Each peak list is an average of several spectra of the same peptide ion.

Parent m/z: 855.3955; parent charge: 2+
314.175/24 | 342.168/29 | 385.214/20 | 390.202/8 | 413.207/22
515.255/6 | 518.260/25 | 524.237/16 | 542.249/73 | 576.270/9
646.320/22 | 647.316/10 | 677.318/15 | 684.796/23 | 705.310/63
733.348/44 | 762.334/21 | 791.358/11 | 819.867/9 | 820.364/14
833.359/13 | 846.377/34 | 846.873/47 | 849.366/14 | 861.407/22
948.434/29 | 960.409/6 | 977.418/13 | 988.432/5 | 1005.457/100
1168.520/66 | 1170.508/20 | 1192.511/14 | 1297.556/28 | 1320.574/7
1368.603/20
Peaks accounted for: y3 = 390.202; y4 = 518.260; y5 = 646.320; y6 = 733.348; y7 = 861.407; y8 = 948.434; y9 = 1005.457; y10 = 1168.520; y11 = 1297.556; y12 = 1368.603; y12++ = 684.796; y15++ = 791.358; y16++ = 819.867; b5 = 342.168; b6 = 413.207; b7 = 542.249; b8 = 705.310; b9 = 762.334; b10 = 849.366; b11 = 977.418; b13 = 1192.511; b14 = 1320.574; y9-NH3 = 988.432; b7-H2O = 524.237; b11-NH3 = 960.409; a5 = 314.175; a6 = 385.214; a8 = 677.318; precursor-H2O++ = 846.377; precursor-NH3++ = 846.873; y5 M+1 = 647.316; y16++ M+1 = 820.364
Call: AGGGVAEYGSQSQQQSR
Confidence: high
Elemental formula: C68H108N24O28; Order taken from the database: G3-V5, Q15-R17

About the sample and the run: The sample was taken from Zea mays. Peptides were fragmented with CID.